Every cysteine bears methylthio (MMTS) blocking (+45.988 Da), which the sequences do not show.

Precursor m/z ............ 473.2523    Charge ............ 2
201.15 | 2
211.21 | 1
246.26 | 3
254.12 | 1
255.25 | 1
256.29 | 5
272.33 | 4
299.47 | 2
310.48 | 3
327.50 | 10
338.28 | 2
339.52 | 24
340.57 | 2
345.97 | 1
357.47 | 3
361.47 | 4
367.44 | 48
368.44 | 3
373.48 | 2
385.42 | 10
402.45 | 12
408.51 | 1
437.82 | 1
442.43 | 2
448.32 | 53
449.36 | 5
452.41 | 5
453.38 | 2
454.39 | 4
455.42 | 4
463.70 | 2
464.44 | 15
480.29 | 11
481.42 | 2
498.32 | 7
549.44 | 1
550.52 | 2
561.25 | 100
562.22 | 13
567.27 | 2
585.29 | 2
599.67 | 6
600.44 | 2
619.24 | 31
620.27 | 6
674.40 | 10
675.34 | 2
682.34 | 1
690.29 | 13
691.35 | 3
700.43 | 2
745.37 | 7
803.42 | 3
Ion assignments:
y2 +AR 246.26
y4 +SD 448.32
y5 +I 561.25
y6 +I 674.40
y7 +A 745.37
b4 385.42
b5 +I 498.32
b5-H2O 480.29
b6-H2O 567.27
parent-H2O^2 464.44
y4+i 449.36
b5-H2O+i 481.42
y5+i 562.22
y6+i 675.34
Best candidate: EAAIISDAR (99%)
Modifications: none
Molecular formula: C39H68N12O15
Calculated mass: 944.4927 Da
Intensity explained: 52%
Bonds covered: 5 of 8
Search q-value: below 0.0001
Source protein: Cuticular protein (BEMITA_LOCUS6407, A0A9P0AA64)
Residues: 27-35
Taxon: Bemisia tabaci
Order taken from the database: E1-A2, S6-D7, A8-R9

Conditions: The sample was taken from Bemisia tabaci. The proteins were cleaved with trypsin. The instrument used was LTQ Orbitrap Velos. MS2 resolution: low (0.5 m/z tolerance).